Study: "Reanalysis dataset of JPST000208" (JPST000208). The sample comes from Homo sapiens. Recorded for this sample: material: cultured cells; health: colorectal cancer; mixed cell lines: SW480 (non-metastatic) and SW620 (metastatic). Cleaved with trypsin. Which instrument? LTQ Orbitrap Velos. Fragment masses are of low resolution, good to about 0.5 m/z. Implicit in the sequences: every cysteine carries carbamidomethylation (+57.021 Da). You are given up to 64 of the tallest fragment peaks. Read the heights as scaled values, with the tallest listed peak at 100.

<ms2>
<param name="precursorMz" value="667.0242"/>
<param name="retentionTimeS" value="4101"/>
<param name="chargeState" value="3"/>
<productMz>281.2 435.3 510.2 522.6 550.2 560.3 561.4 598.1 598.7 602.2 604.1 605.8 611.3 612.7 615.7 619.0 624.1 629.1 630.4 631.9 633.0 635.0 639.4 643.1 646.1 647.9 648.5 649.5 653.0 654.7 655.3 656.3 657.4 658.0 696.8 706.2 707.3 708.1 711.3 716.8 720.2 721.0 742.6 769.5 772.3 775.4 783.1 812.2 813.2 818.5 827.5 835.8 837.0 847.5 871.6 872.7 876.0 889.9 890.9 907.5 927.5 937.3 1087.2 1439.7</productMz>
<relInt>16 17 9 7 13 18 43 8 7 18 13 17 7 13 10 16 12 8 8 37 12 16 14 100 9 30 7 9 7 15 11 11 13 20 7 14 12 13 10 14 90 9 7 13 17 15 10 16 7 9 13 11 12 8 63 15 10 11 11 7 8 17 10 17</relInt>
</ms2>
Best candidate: EKAQEEPPAKLLDDLFR (0.99)
Monoisotopic mass: 1998.0422 Da
Precursor mass error: +4.3 ppm
Matched intensity: 27%
Protein: Apoptotic chromatin condensation inducer in the nucleus (ACIN1, Q9UKV3)
Organism: Homo sapiens
Observed mass: 1998.051 Da
Labelled peaks: {"643.1": "y11^2+", "871.6": "y15^2+", "435.3": "y3", "772.3": "y13^2+", "812.2": "b7", "550.2": "y4", "624.1": "y16^3+", "783.1": "b14^2+", "510.2": "y8^2+", "522.6": "b14^3+", "611.3": "b11^2+", "813.2": "b7 isotope"}